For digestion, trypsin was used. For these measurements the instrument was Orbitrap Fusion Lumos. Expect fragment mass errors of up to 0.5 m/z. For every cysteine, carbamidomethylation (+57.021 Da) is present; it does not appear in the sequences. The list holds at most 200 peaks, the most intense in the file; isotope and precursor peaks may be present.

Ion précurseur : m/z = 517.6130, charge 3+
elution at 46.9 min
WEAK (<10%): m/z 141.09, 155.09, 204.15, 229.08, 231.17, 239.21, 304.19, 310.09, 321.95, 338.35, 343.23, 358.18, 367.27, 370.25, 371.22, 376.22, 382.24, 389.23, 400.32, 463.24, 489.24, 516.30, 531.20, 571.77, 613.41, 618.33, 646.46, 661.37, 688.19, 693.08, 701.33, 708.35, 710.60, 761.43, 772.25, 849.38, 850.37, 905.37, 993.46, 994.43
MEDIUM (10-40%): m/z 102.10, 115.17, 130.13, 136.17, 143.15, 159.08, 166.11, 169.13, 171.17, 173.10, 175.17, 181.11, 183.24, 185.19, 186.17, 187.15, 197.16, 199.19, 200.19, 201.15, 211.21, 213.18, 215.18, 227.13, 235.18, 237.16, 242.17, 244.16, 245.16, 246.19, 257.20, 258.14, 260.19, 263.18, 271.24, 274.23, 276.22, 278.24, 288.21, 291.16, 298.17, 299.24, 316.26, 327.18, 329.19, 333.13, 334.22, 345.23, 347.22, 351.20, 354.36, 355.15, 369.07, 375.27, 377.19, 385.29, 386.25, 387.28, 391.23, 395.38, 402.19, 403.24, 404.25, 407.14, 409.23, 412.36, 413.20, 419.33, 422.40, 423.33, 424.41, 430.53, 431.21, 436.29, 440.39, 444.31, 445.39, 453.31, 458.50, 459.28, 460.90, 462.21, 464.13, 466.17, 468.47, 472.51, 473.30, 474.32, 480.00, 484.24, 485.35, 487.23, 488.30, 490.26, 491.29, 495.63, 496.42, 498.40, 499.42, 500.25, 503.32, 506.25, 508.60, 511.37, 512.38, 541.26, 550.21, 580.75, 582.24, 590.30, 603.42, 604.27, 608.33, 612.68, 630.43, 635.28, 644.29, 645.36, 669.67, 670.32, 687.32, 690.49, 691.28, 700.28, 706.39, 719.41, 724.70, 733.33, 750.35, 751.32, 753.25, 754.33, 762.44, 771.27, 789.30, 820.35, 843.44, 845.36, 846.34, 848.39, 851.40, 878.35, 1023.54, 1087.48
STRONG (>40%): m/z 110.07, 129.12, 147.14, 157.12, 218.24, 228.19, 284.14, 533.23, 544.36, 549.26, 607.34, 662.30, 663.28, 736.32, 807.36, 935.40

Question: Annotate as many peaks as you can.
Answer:
- y1 +R, 175.17
- y2 +V, 274.23
- y3 +A, 345.23
- y4 +V, 444.31
- y5 +Y, 607.34
- y6 +V, 706.39
- y7 +H, 843.44
- y7^2, 422.40
- y9^2 +PM(+15.99), 544.36
- y11^2 +VH, 662.30
- y12^2 +N, 719.41
- b2 +IN, 228.19
- b3 +V, 327.18
- b6 +HPM(+15.99), 708.35
- b7 +H, 845.36
- b7^2, 423.33
- y1-H2O, 157.12
- immonium H, 110.07
- immonium Y, 136.17
- y5 isotope, 608.33

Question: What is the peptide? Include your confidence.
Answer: INVHPM(+15.99)HVYVAVR (0.99)